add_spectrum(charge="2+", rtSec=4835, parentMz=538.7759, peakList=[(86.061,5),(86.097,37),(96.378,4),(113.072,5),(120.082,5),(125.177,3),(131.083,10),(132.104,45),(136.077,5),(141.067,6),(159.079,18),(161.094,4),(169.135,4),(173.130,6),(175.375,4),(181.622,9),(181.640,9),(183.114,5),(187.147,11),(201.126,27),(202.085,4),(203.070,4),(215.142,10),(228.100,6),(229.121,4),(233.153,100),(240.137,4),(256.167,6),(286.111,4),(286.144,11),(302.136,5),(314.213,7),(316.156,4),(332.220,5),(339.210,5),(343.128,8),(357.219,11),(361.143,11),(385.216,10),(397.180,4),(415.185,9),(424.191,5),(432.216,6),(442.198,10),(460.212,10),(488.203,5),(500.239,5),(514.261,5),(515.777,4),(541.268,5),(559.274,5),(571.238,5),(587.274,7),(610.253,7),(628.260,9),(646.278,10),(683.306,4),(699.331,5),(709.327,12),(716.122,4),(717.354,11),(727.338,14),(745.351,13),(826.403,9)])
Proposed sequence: GTSDVEGVVTL
Match confidence: almost certain
Mods: none | Molecular formula: C45H77N11O19 | Calculated mass: 1075.5397 Da | Precursor mass error: -2.3 ppm | Explained intensity: 71% | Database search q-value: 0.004 | Neutral mass: 1075.537 Da | Order not fixed by the main ion series: G1-T2, S3-D4, E6-G7
Ions assigned: 86.097 [imm L/I], 131.083 [a2], 132.104 [y1], 141.067 [b2-H2O], 159.079 [b2], 173.130 [internal-VT-CO], 183.114 [internal-VT-H2O], 201.126 [internal-VT], 203.070 [internal-SD], 215.142 [y2-H2O], 228.100 [b3-H2O], 229.121 [internal-VE], 233.153 [y2], 256.167 [internal-GVV], 286.144 [internal-VEG], 314.213 [y3-H2O], 332.220 [y3], 343.128 [b4-H2O], 357.219 [internal-GVVT], 361.143 [b4], 385.216 [internal-VEGV], 432.216 [a5], 442.198 [b5-H2O], 460.212 [b5], 571.238 [b6-H2O], 628.260 [b7-H2O], 646.278 [b7], 717.354 [a8], 727.338 [b8-H2O], 745.351 [b8], 826.403 [b9-H2O]

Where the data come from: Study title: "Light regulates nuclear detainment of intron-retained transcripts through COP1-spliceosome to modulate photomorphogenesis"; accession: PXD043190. Taxon: Arabidopsis thaliana. Experimental condition: genotype: DCS1 overexpression (YFP tag); treatment: immunoprecipitation bait DCS1 (YFP tag). Digestion protease: trypsin. MS instrument: Orbitrap Fusion | fragmentation: HCD.